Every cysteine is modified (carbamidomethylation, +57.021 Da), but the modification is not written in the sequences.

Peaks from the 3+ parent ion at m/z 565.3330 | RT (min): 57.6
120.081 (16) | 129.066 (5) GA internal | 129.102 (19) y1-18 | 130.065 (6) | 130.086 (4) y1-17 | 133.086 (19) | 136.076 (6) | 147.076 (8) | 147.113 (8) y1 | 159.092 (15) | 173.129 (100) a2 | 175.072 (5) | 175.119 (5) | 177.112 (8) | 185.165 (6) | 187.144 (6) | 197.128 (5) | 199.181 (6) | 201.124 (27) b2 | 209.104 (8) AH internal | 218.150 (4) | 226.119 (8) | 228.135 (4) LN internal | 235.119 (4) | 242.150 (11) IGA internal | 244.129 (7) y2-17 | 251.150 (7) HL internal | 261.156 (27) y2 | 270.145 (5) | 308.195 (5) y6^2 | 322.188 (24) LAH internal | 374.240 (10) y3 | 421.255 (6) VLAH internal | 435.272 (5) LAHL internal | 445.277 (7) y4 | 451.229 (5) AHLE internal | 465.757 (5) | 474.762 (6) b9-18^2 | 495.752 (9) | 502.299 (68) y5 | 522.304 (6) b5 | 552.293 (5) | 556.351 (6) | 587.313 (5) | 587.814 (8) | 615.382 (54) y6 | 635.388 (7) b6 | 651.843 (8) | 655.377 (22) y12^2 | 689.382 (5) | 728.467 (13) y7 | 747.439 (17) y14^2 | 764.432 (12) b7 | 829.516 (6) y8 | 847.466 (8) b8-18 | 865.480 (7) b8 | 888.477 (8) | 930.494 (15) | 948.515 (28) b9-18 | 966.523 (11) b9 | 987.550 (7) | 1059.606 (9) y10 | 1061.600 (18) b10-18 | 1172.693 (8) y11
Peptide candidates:
- TVLAHLETTIIGALNK (0.99)
Mods: none
Theoretical neutral mass: 1692.9774 Da
Error: -0.1 ppm
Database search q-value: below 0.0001
Protein: DNA-binding protein (H16_B1248, Q0K1T6)
Observed mass: 1692.977 Da
Residues whose order the peaks leave open: T1-V2, L3-A4

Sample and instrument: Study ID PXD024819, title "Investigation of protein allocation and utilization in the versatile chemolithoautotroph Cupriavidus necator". This one is from Cupriavidus necator H16. Bead-beating lysis in urea/TEAB, DTT reduction, chloroacetamide alkylation, Lys-C and trypsin digestion, SPE cleanup; nanoLC C18 (50 cm) 90 min gradient on Q Exactive HF, data-dependent top-8 acquisition, label-free. Enzyme used for proteolysis: trypsin. Fragmentation by HCD; spectra measured on Q Exactive HF.